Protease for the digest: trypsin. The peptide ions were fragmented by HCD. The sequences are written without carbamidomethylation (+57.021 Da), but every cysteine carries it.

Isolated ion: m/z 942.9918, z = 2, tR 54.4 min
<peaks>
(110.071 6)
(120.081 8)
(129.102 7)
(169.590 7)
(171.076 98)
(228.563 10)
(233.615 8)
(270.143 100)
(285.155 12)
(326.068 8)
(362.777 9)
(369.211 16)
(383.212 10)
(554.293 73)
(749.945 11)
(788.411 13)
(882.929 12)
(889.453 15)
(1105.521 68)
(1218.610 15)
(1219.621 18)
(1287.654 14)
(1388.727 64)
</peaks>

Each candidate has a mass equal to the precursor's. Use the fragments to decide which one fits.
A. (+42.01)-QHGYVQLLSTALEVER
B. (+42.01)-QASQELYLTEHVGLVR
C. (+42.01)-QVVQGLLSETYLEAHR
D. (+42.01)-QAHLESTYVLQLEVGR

Answer: C
Per candidate, the matched b and y ions number 1 for A, 1 for B, 10 for C and 1 for D.

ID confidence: 0.99
Peak identities: 110.07 (imm(H)) | 171.08 (b1) | 270.14 (b2) | 285.16 (int VQG) | 369.21 (b3) | 383.21 (y3) | 554.29 (b5) | 788.41 (y6) | 889.45 (y7) | 1105.52 (y9) | 1218.61 (y10) | 1219.62 (y10 M+1) | 1388.73 (y12)